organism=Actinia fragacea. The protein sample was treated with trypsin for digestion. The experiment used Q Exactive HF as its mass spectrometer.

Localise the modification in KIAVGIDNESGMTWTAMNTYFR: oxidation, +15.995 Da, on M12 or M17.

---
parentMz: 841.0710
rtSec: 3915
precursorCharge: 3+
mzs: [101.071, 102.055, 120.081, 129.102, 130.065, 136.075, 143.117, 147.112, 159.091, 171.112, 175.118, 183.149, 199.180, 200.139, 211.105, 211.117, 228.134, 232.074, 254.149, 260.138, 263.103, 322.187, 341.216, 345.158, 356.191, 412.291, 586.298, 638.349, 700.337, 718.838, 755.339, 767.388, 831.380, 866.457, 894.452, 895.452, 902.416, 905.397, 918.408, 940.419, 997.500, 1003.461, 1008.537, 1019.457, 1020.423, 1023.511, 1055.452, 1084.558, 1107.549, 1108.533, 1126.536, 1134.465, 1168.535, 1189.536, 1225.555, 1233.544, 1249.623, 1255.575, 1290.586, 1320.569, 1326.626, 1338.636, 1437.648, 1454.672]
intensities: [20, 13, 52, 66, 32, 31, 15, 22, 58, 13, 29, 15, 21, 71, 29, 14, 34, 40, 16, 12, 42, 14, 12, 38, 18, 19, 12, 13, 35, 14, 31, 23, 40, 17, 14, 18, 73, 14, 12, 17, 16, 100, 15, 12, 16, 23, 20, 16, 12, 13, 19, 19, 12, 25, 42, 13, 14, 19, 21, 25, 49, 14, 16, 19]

M12 is the site: KIAVGIDNESGM[Oxidation]TWTAMNTYFR. M12 accounts for y6 at 831.380, y8 at 1003.461 and y9 at 1189.536, which M17 cannot do.

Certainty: confident, 99%
Assigned peaks:
102.055,immonium E
120.081,immonium F
136.075,immonium Y
159.091,immonium W
175.118,y1
228.134,internal AVG
322.187,y2
341.216,internal IAVG
412.291,b4
586.298,y4
700.337,y5
831.380,y6
902.416,y7
1003.461,y8
1055.452,y18 2+
1084.558,b11
1189.536,y9
1290.586,y10